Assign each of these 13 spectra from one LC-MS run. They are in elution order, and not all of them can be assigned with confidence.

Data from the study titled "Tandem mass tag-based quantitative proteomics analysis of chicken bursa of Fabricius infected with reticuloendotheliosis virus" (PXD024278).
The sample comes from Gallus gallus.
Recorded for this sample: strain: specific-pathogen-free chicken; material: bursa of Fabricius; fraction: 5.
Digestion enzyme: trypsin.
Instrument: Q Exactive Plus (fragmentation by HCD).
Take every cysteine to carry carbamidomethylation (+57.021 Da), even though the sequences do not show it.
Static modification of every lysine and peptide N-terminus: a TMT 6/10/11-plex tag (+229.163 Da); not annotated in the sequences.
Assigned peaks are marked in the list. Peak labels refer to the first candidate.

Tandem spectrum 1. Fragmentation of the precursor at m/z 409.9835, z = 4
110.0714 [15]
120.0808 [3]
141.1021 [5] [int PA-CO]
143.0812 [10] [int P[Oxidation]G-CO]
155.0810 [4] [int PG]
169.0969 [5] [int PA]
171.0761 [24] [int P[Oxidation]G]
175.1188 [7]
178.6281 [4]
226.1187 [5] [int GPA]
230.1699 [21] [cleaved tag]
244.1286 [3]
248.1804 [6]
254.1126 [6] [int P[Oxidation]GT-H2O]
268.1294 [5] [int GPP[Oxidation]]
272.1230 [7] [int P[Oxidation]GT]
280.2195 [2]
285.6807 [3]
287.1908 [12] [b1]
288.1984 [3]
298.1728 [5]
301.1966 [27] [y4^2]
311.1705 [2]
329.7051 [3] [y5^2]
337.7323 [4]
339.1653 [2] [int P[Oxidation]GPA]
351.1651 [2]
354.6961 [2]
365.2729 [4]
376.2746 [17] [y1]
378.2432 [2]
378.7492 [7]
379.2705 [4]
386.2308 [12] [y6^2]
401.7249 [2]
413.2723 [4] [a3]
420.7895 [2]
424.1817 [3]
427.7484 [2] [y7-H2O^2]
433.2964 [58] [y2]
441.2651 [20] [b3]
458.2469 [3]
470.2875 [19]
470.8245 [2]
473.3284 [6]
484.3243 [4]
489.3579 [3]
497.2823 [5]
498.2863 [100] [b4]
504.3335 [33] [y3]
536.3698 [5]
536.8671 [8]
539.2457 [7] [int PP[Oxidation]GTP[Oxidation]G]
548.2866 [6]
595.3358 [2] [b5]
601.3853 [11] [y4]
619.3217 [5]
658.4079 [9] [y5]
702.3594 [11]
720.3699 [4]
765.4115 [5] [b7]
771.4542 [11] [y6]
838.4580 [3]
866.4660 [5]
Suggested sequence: GPGGPP[Oxidation]GTP[Oxidation]GPAGK
Match confidence: likely

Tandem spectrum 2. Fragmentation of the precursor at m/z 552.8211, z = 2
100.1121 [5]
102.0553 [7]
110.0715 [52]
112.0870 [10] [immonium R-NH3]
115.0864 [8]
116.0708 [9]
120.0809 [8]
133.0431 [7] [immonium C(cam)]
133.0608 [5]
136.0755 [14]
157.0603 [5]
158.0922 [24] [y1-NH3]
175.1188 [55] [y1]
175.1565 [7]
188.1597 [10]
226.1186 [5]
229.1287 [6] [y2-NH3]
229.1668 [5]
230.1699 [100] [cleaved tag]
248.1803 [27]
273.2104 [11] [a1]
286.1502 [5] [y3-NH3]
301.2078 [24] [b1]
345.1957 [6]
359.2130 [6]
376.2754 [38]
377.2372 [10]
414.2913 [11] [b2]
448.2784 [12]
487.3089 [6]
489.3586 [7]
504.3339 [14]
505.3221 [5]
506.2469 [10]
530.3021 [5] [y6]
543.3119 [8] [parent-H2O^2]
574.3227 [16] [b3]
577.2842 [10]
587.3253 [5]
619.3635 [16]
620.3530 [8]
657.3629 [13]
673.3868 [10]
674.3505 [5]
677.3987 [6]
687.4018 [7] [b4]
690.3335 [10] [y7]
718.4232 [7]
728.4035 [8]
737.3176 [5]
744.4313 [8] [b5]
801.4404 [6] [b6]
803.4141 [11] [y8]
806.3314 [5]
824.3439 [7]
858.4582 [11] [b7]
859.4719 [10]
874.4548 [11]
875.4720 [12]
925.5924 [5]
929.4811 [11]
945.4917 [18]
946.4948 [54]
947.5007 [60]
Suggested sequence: AICLGGGAR isolated at M+1
Match confidence: probable
Mods: only the fixed ones
Share of listed intensity explained: 37%
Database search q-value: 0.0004

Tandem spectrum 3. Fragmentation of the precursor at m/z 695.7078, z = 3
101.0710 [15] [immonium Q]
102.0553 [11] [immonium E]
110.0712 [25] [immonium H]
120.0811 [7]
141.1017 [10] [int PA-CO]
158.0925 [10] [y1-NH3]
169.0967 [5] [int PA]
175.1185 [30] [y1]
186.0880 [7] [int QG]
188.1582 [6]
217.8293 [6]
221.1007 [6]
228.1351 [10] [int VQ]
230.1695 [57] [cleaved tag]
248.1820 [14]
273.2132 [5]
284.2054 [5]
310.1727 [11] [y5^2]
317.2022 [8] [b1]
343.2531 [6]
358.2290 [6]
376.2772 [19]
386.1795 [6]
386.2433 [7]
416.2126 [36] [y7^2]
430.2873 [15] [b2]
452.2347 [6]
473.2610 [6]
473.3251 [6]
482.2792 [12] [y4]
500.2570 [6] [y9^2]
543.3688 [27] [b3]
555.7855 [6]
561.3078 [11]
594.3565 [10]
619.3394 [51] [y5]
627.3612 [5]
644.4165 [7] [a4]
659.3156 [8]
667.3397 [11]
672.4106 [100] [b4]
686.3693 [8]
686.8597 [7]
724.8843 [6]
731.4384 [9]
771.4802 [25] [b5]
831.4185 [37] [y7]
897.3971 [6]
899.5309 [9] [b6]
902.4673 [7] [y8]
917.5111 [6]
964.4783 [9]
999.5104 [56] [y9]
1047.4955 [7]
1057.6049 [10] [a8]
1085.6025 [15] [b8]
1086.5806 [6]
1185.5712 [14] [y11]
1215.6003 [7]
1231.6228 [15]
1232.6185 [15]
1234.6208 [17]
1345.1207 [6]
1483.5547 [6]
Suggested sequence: SLLEVQGEPAPDHGHIR isolated at M+1
Match confidence: confident
Mods: only the fixed ones
Share of listed intensity explained: 68%
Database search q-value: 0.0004
Source protein: Microtubule actin crosslinking factor 1 (MACF1, A0A8V0Z4R2)
Taxon: Gallus gallus

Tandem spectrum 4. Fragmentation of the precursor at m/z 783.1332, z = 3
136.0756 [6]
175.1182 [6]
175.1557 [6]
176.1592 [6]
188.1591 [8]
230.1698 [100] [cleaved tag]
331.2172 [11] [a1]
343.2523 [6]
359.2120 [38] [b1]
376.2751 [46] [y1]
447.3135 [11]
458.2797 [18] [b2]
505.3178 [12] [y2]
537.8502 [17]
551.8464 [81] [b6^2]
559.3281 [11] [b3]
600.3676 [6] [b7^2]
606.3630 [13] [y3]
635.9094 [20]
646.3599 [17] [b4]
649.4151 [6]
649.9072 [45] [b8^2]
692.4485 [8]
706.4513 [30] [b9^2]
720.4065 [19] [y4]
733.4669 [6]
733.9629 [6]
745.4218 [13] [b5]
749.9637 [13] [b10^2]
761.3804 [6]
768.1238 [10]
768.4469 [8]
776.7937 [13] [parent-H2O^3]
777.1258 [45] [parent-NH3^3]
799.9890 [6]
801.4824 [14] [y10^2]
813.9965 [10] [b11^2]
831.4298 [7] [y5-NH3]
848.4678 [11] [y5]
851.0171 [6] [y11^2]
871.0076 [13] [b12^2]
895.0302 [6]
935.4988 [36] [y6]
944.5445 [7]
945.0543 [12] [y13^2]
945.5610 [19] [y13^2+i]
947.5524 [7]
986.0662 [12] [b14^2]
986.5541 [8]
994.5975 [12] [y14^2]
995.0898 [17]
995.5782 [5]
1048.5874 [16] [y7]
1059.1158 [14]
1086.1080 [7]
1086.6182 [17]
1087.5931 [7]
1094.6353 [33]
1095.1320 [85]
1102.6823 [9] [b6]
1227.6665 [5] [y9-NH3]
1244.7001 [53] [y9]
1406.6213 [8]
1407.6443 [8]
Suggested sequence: EVTSVKPVLSQNTEK isolated at M+1
Match confidence: confident
Mods: only the fixed ones
Share of listed intensity explained: 67%
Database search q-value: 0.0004

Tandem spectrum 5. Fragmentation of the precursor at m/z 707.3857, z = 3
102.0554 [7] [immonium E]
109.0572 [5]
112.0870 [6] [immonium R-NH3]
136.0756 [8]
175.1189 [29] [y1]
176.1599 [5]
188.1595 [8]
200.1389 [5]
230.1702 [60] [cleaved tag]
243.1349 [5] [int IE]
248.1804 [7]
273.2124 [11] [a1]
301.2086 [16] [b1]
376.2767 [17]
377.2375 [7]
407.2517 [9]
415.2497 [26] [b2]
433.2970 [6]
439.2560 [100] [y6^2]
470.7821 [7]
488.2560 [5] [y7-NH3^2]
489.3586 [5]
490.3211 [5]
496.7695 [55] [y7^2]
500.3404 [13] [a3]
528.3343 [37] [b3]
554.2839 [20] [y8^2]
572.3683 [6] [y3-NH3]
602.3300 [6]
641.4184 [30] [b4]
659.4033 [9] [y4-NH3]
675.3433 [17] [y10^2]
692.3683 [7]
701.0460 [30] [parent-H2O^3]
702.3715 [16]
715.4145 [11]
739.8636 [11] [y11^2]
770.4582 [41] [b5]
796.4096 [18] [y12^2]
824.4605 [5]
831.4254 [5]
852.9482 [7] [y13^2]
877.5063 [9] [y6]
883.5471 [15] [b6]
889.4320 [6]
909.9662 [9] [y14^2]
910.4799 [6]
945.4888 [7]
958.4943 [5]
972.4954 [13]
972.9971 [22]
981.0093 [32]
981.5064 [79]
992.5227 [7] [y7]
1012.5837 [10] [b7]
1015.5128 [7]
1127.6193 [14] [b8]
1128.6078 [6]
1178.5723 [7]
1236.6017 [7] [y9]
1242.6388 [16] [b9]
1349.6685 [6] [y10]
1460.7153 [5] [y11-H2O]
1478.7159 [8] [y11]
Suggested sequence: ANLIELEDDSNSGKR isolated at M+1
Match confidence: confident
Mods: only the fixed ones
Share of listed intensity explained: 67%
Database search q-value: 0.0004
Source protein: Kinase D interacting substrate 220 (KIDINS220, A0A8V0XI80)
Taxon: Gallus gallus

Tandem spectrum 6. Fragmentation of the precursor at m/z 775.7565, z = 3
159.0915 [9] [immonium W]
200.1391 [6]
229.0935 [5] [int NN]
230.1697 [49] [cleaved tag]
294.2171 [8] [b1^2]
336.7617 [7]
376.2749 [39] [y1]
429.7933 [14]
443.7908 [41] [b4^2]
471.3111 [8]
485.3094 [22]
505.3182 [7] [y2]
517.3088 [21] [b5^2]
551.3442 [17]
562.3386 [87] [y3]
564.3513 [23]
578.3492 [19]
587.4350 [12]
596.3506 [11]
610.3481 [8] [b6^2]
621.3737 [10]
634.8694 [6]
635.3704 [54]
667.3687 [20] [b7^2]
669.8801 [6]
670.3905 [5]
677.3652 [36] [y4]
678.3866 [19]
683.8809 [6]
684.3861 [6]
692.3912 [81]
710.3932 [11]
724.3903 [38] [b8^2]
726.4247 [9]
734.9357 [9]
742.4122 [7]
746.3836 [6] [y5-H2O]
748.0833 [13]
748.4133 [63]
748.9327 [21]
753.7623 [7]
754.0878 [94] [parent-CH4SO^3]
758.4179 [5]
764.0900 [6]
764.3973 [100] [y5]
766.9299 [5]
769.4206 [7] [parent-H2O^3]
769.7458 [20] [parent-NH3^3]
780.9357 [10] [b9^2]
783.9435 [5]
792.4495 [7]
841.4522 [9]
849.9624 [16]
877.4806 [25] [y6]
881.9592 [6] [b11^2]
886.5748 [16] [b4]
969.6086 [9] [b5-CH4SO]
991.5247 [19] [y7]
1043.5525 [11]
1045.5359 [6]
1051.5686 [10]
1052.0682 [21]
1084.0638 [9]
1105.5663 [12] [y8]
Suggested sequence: KLGEM[Oxidation]WNNLSDGEK isolated at M+1
Match confidence: confident
Mods: oxidation on M5
Share of listed intensity explained: 54%
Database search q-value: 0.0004
Source protein: High mobility group protein B3 (HMGB3, P40618)
Taxon: Gallus gallus

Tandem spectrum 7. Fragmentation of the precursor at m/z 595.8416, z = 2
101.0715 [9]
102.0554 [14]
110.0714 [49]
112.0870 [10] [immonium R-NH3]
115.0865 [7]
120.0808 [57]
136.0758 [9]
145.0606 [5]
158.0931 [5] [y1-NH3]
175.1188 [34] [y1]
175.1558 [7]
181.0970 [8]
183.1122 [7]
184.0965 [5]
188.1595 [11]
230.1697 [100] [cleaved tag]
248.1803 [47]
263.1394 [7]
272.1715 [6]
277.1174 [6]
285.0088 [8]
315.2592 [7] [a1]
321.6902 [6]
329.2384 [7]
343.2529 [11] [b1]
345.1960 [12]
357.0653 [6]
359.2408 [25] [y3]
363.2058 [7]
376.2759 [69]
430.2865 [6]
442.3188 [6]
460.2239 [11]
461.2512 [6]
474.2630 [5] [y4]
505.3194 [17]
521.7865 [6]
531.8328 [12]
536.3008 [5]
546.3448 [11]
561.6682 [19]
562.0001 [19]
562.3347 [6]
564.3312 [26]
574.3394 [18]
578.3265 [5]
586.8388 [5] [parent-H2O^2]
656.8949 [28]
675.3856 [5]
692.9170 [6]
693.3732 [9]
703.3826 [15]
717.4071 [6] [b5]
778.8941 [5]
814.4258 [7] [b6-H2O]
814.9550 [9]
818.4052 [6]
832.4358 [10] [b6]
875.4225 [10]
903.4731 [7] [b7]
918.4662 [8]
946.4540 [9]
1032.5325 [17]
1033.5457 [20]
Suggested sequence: IGMSVN[Deamidated]AIR
Match confidence: possible
Alternatives: IGMSVN[Deamidated]ALR - unlikely
The I/L forms fit the peaks equally well.

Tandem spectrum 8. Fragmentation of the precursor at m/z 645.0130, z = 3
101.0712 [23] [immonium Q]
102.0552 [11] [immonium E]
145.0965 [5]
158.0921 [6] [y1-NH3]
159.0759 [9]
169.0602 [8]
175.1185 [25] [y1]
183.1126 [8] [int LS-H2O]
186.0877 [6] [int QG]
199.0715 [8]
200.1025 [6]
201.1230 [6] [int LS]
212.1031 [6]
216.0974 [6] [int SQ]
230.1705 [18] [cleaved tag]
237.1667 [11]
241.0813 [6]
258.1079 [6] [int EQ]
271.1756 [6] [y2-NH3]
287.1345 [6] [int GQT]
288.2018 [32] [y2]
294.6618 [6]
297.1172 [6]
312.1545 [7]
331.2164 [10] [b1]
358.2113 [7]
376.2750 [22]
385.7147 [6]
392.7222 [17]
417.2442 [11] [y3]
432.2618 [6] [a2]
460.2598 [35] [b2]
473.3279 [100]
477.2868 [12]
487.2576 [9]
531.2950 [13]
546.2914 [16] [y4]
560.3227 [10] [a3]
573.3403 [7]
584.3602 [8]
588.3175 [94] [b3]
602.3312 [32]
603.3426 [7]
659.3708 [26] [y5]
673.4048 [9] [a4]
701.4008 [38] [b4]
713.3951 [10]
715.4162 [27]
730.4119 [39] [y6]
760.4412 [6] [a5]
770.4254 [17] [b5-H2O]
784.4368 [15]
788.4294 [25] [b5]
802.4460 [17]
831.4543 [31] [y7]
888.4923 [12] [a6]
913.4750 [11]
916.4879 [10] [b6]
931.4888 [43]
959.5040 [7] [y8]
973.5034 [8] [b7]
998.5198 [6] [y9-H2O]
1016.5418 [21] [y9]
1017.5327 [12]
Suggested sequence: TEQLSQGQTALEELR isolated at M+1
Match confidence: confident
Mods: only the fixed ones
Share of listed intensity explained: 57%
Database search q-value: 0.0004

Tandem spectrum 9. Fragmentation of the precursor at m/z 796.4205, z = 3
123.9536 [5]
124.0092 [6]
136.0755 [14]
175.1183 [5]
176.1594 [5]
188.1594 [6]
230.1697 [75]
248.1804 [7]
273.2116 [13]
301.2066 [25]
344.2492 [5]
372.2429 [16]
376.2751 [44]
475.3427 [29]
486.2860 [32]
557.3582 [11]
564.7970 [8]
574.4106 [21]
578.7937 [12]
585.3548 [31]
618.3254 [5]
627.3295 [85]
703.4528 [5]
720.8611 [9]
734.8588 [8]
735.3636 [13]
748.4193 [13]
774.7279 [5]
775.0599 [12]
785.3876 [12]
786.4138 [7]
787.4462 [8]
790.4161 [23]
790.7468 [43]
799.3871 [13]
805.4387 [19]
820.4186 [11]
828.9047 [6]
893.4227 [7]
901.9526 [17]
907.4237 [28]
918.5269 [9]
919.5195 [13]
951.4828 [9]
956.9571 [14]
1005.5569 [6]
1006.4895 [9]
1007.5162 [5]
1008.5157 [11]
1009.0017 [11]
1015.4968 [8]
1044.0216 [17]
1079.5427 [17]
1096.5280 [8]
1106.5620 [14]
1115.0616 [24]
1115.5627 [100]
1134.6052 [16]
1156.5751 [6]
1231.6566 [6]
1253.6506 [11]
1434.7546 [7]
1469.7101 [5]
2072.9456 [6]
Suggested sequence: unidentified

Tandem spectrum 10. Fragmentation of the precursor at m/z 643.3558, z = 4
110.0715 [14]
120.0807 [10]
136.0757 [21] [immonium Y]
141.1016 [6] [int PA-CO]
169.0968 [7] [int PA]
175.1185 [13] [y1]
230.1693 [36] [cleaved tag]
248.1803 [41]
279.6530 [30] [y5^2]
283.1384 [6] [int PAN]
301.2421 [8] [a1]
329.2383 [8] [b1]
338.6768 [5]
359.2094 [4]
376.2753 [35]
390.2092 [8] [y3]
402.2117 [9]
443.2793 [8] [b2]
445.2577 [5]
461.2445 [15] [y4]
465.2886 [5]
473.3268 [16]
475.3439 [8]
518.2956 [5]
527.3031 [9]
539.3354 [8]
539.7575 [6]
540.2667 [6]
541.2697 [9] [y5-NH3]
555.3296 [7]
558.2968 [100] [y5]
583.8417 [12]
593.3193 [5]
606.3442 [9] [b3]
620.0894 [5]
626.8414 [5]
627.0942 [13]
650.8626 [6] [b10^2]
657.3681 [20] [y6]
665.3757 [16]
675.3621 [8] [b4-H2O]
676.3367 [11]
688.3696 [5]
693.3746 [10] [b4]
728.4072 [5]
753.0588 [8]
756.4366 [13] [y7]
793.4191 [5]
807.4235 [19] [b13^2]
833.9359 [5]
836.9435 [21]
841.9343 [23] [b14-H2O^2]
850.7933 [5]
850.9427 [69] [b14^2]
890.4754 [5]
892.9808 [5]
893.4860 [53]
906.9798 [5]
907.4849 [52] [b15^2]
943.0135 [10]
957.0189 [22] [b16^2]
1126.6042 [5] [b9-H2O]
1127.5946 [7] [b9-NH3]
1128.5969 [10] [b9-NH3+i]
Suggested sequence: VNYSPLSGPRPSESIVVPANTR isolated at M+1
Match confidence: confident
Mods: only the fixed ones
Share of listed intensity explained: 58%
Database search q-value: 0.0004
Source protein: Collagen alpha-1(XII) chain (COL12A1, P13944)
Taxon: Gallus gallus

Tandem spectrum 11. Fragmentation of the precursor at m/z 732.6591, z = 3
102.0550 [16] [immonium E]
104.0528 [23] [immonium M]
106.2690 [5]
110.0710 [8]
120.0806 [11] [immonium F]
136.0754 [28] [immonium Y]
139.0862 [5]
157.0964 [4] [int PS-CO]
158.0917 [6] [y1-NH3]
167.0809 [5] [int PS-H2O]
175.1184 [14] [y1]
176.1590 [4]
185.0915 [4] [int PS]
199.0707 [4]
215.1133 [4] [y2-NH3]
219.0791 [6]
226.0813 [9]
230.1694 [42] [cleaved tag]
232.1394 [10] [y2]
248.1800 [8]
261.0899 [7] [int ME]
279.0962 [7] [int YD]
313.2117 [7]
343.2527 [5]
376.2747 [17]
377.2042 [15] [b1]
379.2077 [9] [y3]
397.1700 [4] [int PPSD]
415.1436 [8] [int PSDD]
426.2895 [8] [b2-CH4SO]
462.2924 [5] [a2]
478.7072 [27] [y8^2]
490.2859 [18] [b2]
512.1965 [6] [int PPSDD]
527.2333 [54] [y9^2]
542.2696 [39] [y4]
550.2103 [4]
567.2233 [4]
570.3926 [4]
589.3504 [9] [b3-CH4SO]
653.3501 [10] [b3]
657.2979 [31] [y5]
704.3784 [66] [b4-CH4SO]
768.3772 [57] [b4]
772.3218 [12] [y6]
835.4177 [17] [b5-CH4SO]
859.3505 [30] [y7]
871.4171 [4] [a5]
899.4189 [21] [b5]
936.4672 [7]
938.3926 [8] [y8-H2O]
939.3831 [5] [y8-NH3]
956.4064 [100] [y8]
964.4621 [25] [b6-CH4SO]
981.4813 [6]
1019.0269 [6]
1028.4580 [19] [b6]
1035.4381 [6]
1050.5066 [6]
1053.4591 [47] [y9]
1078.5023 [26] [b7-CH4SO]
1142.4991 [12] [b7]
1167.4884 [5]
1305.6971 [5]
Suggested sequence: M[Oxidation]LYDMENPPSDDYFGR isolated at M+1
Match confidence: confident
Mods: oxidation on M1
Share of listed intensity explained: 87%
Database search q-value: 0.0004
Source protein: Lipoma-preferred partner homolog (LPP, Q5F464)
Taxon: Gallus gallus

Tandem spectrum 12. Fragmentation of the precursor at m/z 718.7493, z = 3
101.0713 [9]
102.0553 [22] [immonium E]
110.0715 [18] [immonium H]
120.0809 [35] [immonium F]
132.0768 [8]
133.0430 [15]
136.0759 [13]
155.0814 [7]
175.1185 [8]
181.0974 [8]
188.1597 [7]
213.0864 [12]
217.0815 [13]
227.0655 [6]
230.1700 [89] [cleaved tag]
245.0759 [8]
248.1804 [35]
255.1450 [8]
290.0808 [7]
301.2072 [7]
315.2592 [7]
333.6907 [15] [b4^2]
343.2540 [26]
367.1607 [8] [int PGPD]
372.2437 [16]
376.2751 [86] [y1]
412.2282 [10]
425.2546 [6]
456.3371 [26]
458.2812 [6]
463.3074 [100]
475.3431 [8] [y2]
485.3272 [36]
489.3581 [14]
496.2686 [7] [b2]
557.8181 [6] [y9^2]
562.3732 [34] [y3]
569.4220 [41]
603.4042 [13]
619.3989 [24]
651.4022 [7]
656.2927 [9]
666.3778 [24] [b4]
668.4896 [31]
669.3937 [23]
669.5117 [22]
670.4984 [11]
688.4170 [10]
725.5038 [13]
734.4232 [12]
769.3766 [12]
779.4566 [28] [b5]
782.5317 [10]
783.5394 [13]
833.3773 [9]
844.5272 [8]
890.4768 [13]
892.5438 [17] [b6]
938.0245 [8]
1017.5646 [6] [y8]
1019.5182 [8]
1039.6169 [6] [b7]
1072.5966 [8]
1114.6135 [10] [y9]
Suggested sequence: HEVALIFPGPDSVSVK isolated at M+1
Match confidence: confident
Mods: only the fixed ones
Share of listed intensity explained: 37%
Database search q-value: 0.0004
Source protein: tRNA-uridine aminocarboxypropyltransferase 1 (DTWD1, A0A3Q2U7Z9)
Taxon: Gallus gallus

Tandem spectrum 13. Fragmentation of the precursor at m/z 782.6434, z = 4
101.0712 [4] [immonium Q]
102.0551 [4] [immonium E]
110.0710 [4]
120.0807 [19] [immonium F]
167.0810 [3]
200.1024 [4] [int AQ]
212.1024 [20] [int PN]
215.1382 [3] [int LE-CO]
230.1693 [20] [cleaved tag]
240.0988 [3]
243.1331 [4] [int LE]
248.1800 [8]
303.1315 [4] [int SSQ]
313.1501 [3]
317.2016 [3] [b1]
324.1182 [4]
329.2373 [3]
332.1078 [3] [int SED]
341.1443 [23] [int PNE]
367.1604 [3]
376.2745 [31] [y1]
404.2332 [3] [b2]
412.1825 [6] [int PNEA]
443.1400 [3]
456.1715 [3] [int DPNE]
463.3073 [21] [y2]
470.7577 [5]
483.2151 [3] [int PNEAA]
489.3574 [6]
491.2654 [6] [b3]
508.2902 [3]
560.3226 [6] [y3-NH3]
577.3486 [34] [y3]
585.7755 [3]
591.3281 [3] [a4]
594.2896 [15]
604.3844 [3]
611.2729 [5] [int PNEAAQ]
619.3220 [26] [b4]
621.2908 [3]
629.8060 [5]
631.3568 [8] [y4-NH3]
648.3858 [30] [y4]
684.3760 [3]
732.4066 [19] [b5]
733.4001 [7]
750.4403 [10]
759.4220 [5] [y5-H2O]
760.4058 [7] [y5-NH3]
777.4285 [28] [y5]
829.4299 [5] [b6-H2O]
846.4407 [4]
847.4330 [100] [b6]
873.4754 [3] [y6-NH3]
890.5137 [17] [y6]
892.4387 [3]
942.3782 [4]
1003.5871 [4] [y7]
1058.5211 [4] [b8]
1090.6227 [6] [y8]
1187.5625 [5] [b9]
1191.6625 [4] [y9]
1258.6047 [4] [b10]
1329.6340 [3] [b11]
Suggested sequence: SSSQLDPNEAAQSEDFTSLLEANSK isolated at M+1
Match confidence: confident
Mods: only the fixed ones
Share of listed intensity explained: 82%
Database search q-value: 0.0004
Source protein: Wings apart-like protein homolog (WAPL, A0A8V0Y6K3)
Taxon: Gallus gallus